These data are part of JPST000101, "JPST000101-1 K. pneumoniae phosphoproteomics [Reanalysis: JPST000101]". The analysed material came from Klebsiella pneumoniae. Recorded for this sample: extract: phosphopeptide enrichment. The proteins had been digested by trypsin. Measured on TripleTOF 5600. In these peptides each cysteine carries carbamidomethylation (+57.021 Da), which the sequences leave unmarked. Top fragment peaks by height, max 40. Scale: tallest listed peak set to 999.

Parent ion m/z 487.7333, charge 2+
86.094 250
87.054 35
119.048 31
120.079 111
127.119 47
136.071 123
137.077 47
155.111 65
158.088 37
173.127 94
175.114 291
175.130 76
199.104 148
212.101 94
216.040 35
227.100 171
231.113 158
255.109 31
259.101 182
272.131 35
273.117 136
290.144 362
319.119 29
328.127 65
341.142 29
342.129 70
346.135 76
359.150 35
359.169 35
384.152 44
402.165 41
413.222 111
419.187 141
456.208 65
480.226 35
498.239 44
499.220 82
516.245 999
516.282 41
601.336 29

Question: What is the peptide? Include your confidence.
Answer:
1. [Gln->pyro-Glu]-QFSIPEDR (98%)

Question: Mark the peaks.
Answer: y2 (290.14) | y3 (419.19) | y4 (516.25) | b3 (346.14) | y2-18 (272.13) | y2-17 (273.12) | y3-17 (402.17) | y4-18 (498.24) | y4-17 (499.22) | b3-18 (328.13) | a2 (231.11) | internal PE (227.10) | internal PED (342.13) | imm(L/I) (86.09) | imm(F) (120.08)

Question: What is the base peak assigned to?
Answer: For m/z 516.245, the assignment is y4: the last 4 residues (PEDR), charge 1+.

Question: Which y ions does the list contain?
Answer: y2, y3 and y4.

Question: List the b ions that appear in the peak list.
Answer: b3.